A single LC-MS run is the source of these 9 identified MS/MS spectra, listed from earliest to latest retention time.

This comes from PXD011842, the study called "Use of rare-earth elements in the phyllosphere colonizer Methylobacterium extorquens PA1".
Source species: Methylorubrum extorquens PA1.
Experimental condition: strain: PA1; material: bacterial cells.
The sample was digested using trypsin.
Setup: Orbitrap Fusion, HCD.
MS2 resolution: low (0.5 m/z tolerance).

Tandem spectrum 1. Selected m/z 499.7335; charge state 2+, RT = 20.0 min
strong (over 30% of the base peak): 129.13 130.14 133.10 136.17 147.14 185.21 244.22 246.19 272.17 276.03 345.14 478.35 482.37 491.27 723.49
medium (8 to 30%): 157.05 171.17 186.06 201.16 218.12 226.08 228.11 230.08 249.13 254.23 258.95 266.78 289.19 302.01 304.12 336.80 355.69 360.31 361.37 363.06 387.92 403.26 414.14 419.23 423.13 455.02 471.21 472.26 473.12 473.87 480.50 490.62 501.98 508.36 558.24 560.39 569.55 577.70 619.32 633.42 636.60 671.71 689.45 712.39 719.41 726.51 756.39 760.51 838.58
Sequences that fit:
  C[Carbamidomethyl]DSQYVVK | 99%
Share of listed intensity explained: 31% | Backbone bonds with an ion: 6 of 7 | Protein's organism: Methylorubrum extorquens
Annotated peaks: 147.14 [y1], 723.49 [y6], 129.13 [y1-H2O], 246.19 [y2], 345.14 [y3 or b3-H2O], 133.10 [a1], 276.03 [b2], 136.17 [Imm-Y], 363.06 [b3], 508.36 [y4], 838.58 [y7], 490.62 [p-H2O²⁺], 228.11 [y2-H2O]

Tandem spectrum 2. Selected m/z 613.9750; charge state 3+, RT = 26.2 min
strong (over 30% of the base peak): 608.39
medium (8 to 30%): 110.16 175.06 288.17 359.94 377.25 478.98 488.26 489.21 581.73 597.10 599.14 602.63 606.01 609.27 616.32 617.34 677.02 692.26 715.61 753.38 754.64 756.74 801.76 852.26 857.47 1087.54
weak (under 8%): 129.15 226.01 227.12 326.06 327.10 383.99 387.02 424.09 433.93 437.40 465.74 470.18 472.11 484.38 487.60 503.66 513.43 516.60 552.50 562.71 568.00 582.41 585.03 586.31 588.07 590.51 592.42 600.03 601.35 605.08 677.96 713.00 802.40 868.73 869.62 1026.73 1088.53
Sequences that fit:
  HTGREYETIHQALER | 99%
Share of listed intensity explained: 45% | Backbone bonds with an ion: 8 of 14 | Protein's organism: Methylorubrum extorquens
Annotated peaks: 608.39 [p-H2O³⁺], 377.25 [y6²⁺], 616.32 [y5], 852.26 [y14²⁺], 175.06 [y1], 753.38 [y6], 488.26 [y4], 1087.54 [b9], 801.76 [y13²⁺], 677.02 [b11²⁺], 617.34 [y5 isotope], 433.93 [y7²⁺], 437.40 [b7²⁺], 1088.53 [b9 isotope], 484.38 [y8²⁺], 470.18 [y4-H2O]

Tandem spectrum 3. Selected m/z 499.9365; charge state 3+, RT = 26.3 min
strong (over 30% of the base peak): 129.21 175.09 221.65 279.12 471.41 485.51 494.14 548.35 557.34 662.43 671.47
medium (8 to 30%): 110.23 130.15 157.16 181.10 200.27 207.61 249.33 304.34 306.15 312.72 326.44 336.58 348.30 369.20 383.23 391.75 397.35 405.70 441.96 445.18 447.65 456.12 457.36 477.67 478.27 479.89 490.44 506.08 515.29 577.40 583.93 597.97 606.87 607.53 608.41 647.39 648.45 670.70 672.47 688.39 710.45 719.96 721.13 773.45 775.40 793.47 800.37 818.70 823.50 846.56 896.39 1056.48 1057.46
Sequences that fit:
  RREPIASMPGVER | 99%
Share of listed intensity explained: 47% | Backbone bonds with an ion: 9 of 12 | Protein's organism: Methylorubrum extorquens
Annotated peaks: 671.47 [y12²⁺], 557.34 [y5], 662.43 [b12²⁺], 129.21 [a1], 548.35 [b10²⁺], 279.12 [y5²⁺], 471.41 [b8²⁺], 175.09 [y1], 494.14 [p-H2O³⁺], 221.65 [b3²⁺], 597.97 [b11²⁺], 1056.48 [y10], 846.56 [y8], 405.70 [b7²⁺], 775.40 [y7], 157.16 [b2²⁺ or y1-H2O], 688.39 [y6], 1057.46 [y10 isotope]

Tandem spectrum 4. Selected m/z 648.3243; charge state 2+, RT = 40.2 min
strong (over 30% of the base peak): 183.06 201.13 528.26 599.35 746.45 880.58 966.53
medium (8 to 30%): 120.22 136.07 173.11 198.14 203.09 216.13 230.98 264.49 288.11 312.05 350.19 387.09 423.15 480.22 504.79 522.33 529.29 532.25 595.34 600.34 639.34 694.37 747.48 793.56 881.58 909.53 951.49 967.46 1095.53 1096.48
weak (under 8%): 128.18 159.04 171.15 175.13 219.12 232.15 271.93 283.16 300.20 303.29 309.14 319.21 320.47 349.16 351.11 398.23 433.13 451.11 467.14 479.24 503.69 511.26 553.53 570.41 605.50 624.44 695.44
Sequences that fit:
  VTEGYFAPQAGR | 99%
Share of listed intensity explained: 63% | Backbone bonds with an ion: 9 of 11
Annotated peaks: 746.45 [y7], 528.26 [y5], 599.35 [y6], 966.53 [y9], 201.13 [b2], 183.06 [b2-H2O], 747.48 [y7 isotope], 1095.53 [y10], 173.11 [a2], 909.53 [y8], 529.29 [y5 isotope], 967.46 [y9 isotope], 312.05 [b3-H2O], 136.07 [Imm-Y], 120.22 [Imm-F], 1096.48 [y10 isotope], 522.33 [a5], 387.09 [b4], 600.34 [y6 isotope], 532.25 [b5-H2O], 639.34 [p-H2O²⁺], 511.26 [y5-NH3], 232.15 [y2], 300.20 [y6²⁺], 175.13 [y1], 303.29 [y3]

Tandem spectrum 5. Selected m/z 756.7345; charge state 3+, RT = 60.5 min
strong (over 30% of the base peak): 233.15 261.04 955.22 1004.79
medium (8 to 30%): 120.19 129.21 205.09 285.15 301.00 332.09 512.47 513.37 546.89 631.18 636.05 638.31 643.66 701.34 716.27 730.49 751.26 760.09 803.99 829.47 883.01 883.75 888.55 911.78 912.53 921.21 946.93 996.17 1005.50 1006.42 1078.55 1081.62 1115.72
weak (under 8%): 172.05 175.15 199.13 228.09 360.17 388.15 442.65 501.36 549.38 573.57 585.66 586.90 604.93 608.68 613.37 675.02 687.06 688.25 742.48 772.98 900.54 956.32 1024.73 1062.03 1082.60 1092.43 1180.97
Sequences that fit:
  LFVSGSAPLLAETHREWAQR | 90%
Share of listed intensity explained: 47% | Backbone bonds with an ion: 8 of 19
Annotated peaks: 955.22 [y17²⁺], 233.15 [a2], 1004.79 [y18²⁺], 261.04 [b2], 911.78 [y16²⁺], 120.19 [Imm-F], 1078.55 [y19²⁺], 803.99 [y13²⁺], 332.09 [a3 or b7²⁺], 643.66 [b13²⁺], 285.15 [y2-H2O], 883.01 [y15²⁺], 360.17 [b3], 175.15 [y1]

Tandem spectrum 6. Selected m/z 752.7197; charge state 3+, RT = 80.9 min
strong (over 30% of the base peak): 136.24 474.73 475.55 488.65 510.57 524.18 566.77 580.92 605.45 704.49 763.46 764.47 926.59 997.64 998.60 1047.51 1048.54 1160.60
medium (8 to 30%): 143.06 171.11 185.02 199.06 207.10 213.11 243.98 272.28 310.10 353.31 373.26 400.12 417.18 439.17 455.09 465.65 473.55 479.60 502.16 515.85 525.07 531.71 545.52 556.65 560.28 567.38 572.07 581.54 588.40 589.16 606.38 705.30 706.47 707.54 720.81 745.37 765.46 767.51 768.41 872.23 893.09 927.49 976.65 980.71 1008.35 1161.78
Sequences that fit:
  VSGRQDFADALVAYGTPYLGR | 99%
Share of listed intensity explained: 49% | Backbone bonds with an ion: 8 of 20
Annotated peaks: 763.46 [y7], 524.18 [b10²⁺], 605.45 [y5], 580.92 [b11²⁺], 1047.51 [b10], 926.59 [y8], 997.64 [y9], 764.47 [y7 isotope], 136.24 [Imm-Y], 1160.60 [b11], 998.60 [y9 isotope], 1048.54 [b10 isotope], 1161.78 [b11 isotope], 927.49 [y8 isotope], 976.65 [b9], 706.47 [y6], 572.07 [b11-H2O²⁺], 606.38 [y5 isotope], 588.40 [y5-NH3], 707.54 [y6 isotope]

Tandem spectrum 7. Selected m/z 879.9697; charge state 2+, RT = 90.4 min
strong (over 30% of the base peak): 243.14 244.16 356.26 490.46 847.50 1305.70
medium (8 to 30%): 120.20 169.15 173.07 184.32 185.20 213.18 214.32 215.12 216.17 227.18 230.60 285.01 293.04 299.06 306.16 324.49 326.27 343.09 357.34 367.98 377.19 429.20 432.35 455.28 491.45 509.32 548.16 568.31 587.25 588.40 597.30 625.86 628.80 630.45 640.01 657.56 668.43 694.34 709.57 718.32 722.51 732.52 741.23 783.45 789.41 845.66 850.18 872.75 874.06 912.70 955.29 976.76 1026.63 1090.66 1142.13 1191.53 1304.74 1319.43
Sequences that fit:
  IELVLTNEELDLAMR | 99%
Share of listed intensity explained: 38% | Backbone bonds with an ion: 11 of 14 | Protein's organism: Methylorubrum extorquens
Annotated peaks: 243.14 [b2], 356.26 [b3], 847.50 [y7], 490.46 [y4], 377.19 [y3], 1304.74 [y11], 1191.53 [y10], 357.34 [b3 isotope], 306.16 [y2], 455.28 [b4], 568.31 [b5], 215.12 [a2], 587.25 [y5-H2O or y10-H2O²⁺], 718.32 [y6], 1090.66 [y9], 783.45 [b7]

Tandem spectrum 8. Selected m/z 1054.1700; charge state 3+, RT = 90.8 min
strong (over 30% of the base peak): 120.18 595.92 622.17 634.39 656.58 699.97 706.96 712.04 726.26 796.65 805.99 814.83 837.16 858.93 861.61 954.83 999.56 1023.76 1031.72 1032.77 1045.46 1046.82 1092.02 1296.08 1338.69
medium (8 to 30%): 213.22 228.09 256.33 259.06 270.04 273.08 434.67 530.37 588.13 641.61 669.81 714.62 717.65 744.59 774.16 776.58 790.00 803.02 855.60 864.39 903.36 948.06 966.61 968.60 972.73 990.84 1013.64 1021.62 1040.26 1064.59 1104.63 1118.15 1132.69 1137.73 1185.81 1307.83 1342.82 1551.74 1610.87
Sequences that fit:
  RAYGWPEDSEFLVPDGVYDTFADGIGKR | 90%
Share of listed intensity explained: 23% | Backbone bonds with an ion: 7 of 27 | Protein's organism: Methylorubrum extorquens
Annotated peaks: 805.99 [y15²⁺], 1045.46 [b9-NH3], 699.97 [y13²⁺], 726.26 [b12²⁺], 1338.69 [b11], 120.18 [Imm-F], 634.39 [b5], 1610.87 [y15], 669.81 [b11²⁺], 228.09 [b2], 530.37 [y5], 855.60 [y16²⁺]

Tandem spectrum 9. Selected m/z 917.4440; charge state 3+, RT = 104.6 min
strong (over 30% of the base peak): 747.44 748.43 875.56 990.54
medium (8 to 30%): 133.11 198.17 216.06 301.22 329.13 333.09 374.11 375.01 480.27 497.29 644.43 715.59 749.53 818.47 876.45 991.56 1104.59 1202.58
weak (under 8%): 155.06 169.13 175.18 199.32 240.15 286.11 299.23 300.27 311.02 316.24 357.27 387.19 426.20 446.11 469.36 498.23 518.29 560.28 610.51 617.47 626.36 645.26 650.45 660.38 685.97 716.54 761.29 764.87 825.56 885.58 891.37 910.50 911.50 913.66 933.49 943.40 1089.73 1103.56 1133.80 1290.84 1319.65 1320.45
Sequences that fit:
  ASGLPAFADDSGLC[Carbamidomethyl]VDALDGAPGLFSAR | 99%
Share of listed intensity explained: 69% | Backbone bonds with an ion: 16 of 27
Annotated peaks: 747.44 [y7], 748.43 [y7 isotope], 875.56 [y9], 990.54 [y10], 301.22 [a4], 374.11 [y7²⁺], 329.13 [b4], 991.56 [y10 isotope], 497.29 [b6], 198.17 [b3-H2O], 715.59 [b8], 876.45 [y9 isotope], 644.43 [b7], 480.27 [y4], 216.06 [b3], 818.47 [y8], 1202.58 [b13], 333.09 [y3], 1103.56 [y11], 645.26 [b7 isotope], 650.45 [y6], 626.36 [b7-H2O], 498.23 [b6 isotope], 426.20 [b5], 175.18 [y1], 685.97 [y14-H2O²⁺], 716.54 [b8 isotope], 316.24 [y3-NH3]